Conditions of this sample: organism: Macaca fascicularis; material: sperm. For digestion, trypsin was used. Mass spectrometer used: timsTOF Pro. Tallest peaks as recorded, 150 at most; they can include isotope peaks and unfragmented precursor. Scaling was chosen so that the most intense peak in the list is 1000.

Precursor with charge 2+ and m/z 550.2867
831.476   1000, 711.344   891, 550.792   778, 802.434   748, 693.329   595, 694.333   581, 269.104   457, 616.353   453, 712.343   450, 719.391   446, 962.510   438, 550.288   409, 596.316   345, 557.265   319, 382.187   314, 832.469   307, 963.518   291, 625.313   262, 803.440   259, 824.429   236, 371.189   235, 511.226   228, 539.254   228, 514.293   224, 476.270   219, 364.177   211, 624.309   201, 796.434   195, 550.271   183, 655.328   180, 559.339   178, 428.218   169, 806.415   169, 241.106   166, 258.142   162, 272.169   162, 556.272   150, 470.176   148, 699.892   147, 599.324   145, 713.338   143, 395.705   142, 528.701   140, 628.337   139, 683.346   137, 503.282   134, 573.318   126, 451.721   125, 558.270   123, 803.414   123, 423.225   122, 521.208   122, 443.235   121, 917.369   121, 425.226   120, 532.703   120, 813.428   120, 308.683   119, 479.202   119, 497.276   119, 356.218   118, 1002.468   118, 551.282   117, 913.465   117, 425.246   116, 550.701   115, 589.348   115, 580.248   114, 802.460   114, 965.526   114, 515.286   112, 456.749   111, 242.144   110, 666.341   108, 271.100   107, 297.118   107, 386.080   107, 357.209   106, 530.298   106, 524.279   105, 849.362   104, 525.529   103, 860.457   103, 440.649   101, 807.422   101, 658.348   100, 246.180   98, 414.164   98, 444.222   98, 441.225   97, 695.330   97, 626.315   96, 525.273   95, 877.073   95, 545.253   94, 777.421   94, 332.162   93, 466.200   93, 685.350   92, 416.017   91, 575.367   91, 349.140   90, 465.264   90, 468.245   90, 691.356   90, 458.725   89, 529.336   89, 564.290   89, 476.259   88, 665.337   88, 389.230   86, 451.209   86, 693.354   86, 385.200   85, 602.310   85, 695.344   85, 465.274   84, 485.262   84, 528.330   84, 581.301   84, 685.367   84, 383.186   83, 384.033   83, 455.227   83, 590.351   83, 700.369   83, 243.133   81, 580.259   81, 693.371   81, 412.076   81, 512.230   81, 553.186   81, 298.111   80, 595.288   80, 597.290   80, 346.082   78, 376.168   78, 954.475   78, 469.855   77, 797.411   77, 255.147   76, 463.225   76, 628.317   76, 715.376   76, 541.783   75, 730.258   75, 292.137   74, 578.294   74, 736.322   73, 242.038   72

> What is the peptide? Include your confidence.
1. HMLELSIEK (almost certain, 99%)

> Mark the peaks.
241.106 = a2 | 258.142 = y2-H2O | 269.104 = b2 | 364.177 = b3-H2O | 382.187 = b3 | 389.230 = y3 | 476.270 = y4 | 511.226 = b4 | 512.230 = b4 M+1 | 541.783 = p-NH3^2+ | 550.288 = p^2+ | 589.348 = y5 | 590.351 = y5 M+1 | 596.316 = a5 | 624.309 = b5 | 683.346 = a6 | 693.329 = b6-H2O | 700.369 = y6-H2O | 711.344 = b6 | 712.343 = b6 M+1 | 796.434 = a7 | 806.415 = b7-H2O | 807.422 = b7-H2O M+1 | 824.429 = b7 | 831.476 = y7 | 962.510 = y8 | 963.518 = y8 M+1

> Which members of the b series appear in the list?
b2, b3, b4, b5, b6 and b7.

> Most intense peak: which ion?
m/z 831.476 represents y7, namely the last 7 residues (LELSIEK), charge 1+.